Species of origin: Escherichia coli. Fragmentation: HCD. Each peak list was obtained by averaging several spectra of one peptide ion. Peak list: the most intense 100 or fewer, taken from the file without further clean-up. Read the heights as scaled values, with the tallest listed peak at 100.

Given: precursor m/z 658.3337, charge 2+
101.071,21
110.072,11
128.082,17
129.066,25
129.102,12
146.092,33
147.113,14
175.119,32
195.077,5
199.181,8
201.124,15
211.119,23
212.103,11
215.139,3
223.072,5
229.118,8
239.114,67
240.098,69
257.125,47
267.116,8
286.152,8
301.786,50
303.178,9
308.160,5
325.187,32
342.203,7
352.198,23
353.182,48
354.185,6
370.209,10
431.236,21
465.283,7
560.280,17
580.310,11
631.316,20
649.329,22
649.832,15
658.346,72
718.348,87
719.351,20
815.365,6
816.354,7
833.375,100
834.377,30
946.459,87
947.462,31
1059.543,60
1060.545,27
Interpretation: QQILDSAEQQR - very strong, 99%
Elemental formula: C53H90N18O21
Share of listed intensity explained: 74%
Bonds covered: 9 of 10
From protein: Uncharacterized protein YuaX (yuaX, Q9JMR7)
Organism: Escherichia coli
Residues whose order the peaks leave open: none
Fragment assignments: 175.119 -> y1; 303.178 -> y2; 431.236 -> y3; 560.280 -> y4; 631.316 -> y5; 718.348 -> y6; 833.375 -> y7; 946.459 -> y8; 1059.543 -> y9; 257.125 -> b2; 370.209 -> b3; 286.152 -> y2-NH3; 815.365 -> y7-H2O; 816.354 -> y7-NH3; 239.114 -> b2-H2O; 240.098 -> b2-NH3; 352.198 -> b3-H2O; 353.182 -> b3-NH3; 465.283 -> b4-H2O; 580.310 -> b5-H2O; 101.071 -> a1; 649.329 -> precursor-H2O 2+; 201.124 -> internal-LD-CO; 229.118 -> internal-LD; 342.203 -> internal-ILD; 354.185 -> b3-NH3 iso1; 649.832 -> precursor-H2O 2+ iso1; 719.351 -> y6 iso1; 834.377 -> y7 iso1; 947.462 -> y8 iso1; 1060.545 -> y9 iso1